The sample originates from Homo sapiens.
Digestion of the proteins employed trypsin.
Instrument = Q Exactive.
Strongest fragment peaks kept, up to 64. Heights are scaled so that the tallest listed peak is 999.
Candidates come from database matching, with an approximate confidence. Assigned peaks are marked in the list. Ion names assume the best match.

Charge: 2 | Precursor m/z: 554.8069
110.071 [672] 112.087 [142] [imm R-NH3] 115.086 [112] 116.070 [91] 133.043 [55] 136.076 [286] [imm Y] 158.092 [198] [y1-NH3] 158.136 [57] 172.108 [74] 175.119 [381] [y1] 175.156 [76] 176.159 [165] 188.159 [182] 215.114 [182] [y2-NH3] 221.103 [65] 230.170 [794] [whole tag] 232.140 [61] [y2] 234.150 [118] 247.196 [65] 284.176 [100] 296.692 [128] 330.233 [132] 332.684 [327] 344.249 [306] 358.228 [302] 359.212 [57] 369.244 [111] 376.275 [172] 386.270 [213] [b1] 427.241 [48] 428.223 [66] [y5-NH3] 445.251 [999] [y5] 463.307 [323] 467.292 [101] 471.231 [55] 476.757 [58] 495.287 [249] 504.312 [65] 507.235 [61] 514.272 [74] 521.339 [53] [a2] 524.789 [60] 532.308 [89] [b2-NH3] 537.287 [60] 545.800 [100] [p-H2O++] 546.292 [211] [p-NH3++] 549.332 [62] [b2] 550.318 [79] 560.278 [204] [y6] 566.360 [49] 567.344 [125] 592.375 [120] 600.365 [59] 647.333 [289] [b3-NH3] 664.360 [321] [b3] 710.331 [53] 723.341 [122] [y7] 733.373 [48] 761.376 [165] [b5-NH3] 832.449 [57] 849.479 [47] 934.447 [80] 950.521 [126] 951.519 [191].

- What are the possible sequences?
  [TMT6plex]-RYN[Deamidated]GGVGR
Match confidence: 99%